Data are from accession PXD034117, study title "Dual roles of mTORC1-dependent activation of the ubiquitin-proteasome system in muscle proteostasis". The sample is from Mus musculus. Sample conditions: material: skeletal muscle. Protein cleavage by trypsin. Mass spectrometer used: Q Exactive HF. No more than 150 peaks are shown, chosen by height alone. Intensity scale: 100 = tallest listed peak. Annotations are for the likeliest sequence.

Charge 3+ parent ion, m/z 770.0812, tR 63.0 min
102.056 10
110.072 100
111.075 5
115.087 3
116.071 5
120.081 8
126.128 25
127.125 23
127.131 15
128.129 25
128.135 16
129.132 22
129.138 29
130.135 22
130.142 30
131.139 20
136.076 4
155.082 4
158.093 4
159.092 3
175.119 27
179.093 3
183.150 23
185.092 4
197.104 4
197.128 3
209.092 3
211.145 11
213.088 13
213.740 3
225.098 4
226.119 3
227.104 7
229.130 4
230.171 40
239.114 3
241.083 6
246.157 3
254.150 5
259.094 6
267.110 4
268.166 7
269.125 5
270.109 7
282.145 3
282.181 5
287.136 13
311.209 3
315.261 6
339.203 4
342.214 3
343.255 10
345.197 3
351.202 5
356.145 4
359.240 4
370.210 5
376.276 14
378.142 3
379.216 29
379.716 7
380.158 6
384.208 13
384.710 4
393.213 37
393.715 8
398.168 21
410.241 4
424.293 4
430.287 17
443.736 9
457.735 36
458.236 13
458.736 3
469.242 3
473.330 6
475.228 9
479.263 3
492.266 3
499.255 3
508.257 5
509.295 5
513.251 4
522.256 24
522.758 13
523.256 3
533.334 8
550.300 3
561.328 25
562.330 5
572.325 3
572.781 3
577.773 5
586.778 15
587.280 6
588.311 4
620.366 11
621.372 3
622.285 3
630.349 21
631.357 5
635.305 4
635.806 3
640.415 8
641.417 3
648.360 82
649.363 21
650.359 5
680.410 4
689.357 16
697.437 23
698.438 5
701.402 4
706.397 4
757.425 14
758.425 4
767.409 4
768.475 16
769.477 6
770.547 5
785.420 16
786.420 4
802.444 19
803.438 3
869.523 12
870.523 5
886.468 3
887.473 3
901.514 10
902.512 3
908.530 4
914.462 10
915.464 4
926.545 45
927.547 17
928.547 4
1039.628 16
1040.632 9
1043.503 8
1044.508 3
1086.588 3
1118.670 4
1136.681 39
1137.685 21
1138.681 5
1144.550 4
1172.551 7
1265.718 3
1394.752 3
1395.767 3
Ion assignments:
- 175.119: y1 +R
- 246.157: y2 +A
- 359.240: y3 +L
- 640.415: y6 +PLA
- 697.437: y7 +G
- 768.475: y8 +A
- 869.523: y9 +T
- 926.545: y10 +G
- 1039.628: y11 +L
- 1136.681: y12 +P
- 1265.718: y13 +E
- 343.255: b1 +[+229.1629]-I
- 430.287: b2 +S
- 561.328: b3 +M
- 648.360: b4 +S
- 785.420: b5 +H
- 393.213: b5^2
- 914.462: b6 +E
- 457.735: b6^2
- 1043.503: b7 +E
- 522.256: b7^2
- 1172.551: b8 +E
- 586.778: b8^2
- 635.305: b9^2 +P
- 158.093: y1-NH3
- 229.130: y2-NH3
- 342.214: y3-NH3
- 680.410: y7-NH3
- 908.530: y10-H2O
- 1118.670: y12-H2O
- 630.349: b4-H2O
- 767.409: b5-H2O
- 384.208: b5-H2O^2
- 513.251: b7-H2O^2
- 577.773: b8-H2O^2
- 315.261: a1
- 533.334: a3
- 620.366: a4
- 757.425: a5
- 886.468: a6
- 1144.550: a8
- 155.082: internal-GP
- 183.150: internal-PL-CO
- 197.104: internal-SH-CO
- 209.092: internal-EP-H2O
- 211.145: internal-PL
- 225.098: internal-SH
- 226.119: internal-AGP
- 227.104: internal-EP
- 239.114: internal-HE-CO
- 241.083: internal-EE-H2O
- 259.094: internal-EE
- 267.110: internal-HE
- 268.166: internal-PLG
- 282.181: internal-PLA
- 287.136: internal-GTAG
- 339.203: internal-AGPL
- 356.145: internal-EEP
- 102.056: immonium E
- 110.072: immonium H
- 230.171: cleaved tag
- 126.128: reporter
- 127.125: reporter
- 127.131: reporter
- 128.129: reporter
- 128.135: reporter
- 129.132: reporter
- 129.138: reporter
- 130.135: reporter
- 130.142: reporter
- 131.139: reporter
- 111.075: immonium H iso1
- 384.710: b5-H2O^2 iso1
- 393.715: b5^2 iso1
- 458.236: b6^2 iso1
- 458.736: b6^2 iso2
- 522.758: b7^2 iso1
- 523.256: b7^2 iso2
- 562.330: b3 iso1
- 587.280: b8^2 iso1
- 621.372: a4 iso1
- 631.357: b4-H2O iso1
- 635.806: b9^2 iso1
- 641.417: y6 iso1
- 649.363: b4 iso1
- 698.438: y7 iso1
- 758.425: a5 iso1
- 769.477: y8 iso1
- 786.420: b5 iso1
- 870.523: y9 iso1
- 887.473: a6 iso1
- 915.464: b6 iso1
- 927.547: y10 iso1
- 928.547: y10 iso2
- 1040.632: y11 iso1
- 1044.508: b7 iso1
- 1137.685: y12 iso1
- 1138.681: y12 iso2
Peptide: [+229.1629]-ISMSHEEEPLGTAGPLALAR
Estimated probability: 0.99
Elemental formula: C97[13C]4H167N26[15N]O32S
Theoretical neutral mass: 2307.2096 Da
Intensity explained: 80%
Protein: Mannose-1-phosphate guanylyltransferase catalytic subunit beta (Gmppb, Q8BTZ7)
Organism: Mus musculus
Observed mass: 2307.222 Da
Residues the ladder does not order: P15-A17